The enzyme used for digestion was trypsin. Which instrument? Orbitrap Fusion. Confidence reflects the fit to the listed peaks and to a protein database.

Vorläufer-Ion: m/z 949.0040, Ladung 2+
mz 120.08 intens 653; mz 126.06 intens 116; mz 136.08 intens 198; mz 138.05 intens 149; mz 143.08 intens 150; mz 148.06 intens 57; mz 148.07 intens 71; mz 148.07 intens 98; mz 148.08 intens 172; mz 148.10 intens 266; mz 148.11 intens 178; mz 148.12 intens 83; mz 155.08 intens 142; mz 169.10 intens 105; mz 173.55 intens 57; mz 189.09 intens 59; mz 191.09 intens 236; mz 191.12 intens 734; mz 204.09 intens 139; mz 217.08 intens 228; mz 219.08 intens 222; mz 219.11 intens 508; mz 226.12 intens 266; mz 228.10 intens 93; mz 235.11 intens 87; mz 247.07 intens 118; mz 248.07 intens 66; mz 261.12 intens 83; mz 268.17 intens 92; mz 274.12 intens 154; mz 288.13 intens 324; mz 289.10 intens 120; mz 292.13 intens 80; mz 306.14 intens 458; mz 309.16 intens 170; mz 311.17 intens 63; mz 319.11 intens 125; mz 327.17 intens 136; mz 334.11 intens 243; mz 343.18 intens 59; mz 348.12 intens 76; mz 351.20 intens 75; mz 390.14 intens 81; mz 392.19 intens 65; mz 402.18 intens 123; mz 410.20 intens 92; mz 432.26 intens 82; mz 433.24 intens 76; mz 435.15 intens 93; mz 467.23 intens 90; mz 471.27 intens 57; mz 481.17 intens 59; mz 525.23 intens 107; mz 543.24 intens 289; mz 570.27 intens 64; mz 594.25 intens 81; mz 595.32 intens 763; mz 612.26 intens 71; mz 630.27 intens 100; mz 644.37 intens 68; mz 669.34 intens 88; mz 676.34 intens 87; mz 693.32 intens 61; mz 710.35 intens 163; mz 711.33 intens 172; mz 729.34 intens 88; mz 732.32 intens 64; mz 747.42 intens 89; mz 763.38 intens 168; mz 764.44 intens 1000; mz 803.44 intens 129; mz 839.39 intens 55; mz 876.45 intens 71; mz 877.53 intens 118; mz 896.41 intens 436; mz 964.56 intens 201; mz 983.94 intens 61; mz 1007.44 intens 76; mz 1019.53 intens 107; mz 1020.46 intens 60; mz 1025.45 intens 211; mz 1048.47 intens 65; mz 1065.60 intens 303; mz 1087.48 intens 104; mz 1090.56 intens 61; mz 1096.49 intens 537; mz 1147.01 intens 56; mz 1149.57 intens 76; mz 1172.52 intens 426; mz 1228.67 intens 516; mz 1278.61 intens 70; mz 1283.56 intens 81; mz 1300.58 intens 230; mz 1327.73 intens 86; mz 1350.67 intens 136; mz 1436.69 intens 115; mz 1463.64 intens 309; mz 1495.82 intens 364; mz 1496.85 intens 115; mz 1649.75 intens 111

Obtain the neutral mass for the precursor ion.
Neutral mass: 1895.993 Da; formula: (m/z − 1.00728) × 2.

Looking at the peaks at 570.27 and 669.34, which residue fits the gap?
Peak-to-peak difference 99.07; matches valine (V), residue mass 99.07.

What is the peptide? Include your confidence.
LC[Carbamidomethyl]QPAVYTSIPPVAGPAR
Certainty: 99%

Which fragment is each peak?
y5 (471.27); y8 (764.44); y9 (877.53); y10 (964.56); y11 (1065.60); y12 (1228.67); y13 (1327.73); y15 (1495.82); b2 (274.12); b3 (402.18); b5 (570.27); b6 (669.34); y8-NH3 (747.42); y16-H2O(2+) (803.44); internal-AGP (226.12); internal-PAV (268.17); imm. Y (136.08)
Likely interfering peptide: AFSMDTPGATTDSVYQFEGEDYREK, 3+, precursor 948.75. Ions: b2 (219.11); b3 (306.14); y3 (432.26); y4 (595.32); y5 (710.35); y6 (839.39); y7 (896.41); y8 (1025.45); y9 (1172.52); y10 (1300.58); y11 (1463.64); y13 (1649.75)